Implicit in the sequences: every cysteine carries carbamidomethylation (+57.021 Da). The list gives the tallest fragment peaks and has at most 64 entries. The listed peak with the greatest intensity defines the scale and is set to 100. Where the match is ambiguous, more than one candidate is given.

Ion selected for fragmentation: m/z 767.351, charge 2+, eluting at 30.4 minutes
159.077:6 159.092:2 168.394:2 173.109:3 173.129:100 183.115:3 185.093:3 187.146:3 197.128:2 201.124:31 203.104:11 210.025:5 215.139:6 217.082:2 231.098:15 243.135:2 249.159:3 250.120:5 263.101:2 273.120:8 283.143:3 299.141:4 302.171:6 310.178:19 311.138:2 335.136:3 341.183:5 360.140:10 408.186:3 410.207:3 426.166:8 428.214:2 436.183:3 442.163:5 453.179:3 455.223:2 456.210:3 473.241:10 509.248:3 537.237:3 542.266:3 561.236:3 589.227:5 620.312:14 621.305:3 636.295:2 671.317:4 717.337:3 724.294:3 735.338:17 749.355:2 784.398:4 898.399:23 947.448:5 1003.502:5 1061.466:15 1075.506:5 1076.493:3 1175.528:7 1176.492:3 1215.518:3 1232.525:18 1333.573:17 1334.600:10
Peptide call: SLTGNYYDFYYK 0.99
Mods: none
Theoretical neutral mass: 1532.6824 Da
Intensity explained: 72%
Bonds covered: 9 of 11
Annotation:
159.077 6 internal-TG
159.092 2 ?
168.394 2 ?
173.109 3 ?
173.129 100 a2
183.115 3 b2-H2O
185.093 3 ?
187.146 3 internal-LT-CO
197.128 2 internal-LT-H2O
201.124 31 b2
203.104 11 ?
210.025 5 ?
215.139 6 internal-LT
217.082 2 ?
231.098 15 ?
243.135 2 ?
249.159 3 ?
250.120 5 ?
263.101 2 internal-DF
273.120 8 internal-TGN
283.143 3 internal-FY-CO
299.141 4 ?
302.171 6 b3
310.178 19 y2
311.138 2 internal-FY
335.136 3 internal-GNY
341.183 5 b4-H2O
360.140 10 ?
408.186 3 ?
410.207 3 ?
426.166 8 internal-YDF
428.214 2 ?
436.183 3 internal-TGNY
442.163 5 internal-YYD
453.179 3 ?
455.223 2 b5-H2O
456.210 3 b5-NH3
473.241 10 b5
509.248 3 ?
537.237 3 ?
542.266 3 ?
561.236 3 ?
589.227 5 internal-YYDF
620.312 14 y4
621.305 3 ?
636.295 2 b6
671.317 4 ?
717.337 3 y5-H2O
724.294 3 ?
735.338 17 y5
749.355 2 ?
784.398 4 ?
898.399 23 y6
947.448 5 ?
1003.502 5 ?
1061.466 15 b9
1075.506 5 ?
1076.493 3 ?
1175.528 7 y8
1176.492 3 ?
1215.518 3 y9-NH3
1232.525 18 y9
1333.573 17 y10
1334.600 10 ?

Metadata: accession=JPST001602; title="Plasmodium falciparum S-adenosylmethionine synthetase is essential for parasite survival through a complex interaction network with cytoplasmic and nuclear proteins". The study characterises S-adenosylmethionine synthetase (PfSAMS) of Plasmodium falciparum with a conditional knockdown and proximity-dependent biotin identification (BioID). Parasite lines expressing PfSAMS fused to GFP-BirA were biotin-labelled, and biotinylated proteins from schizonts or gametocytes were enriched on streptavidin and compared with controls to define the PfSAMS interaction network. Conditions of this sample: organism: Plasmodium falciparum; strain: NF54; extract: streptavidin pull-down of biotinylated proteins; method: nanoLC-MS/MS Orbitrap Exploris 480 DDA positive mode. Protein digestion was performed with trypsin. These are HCD spectra.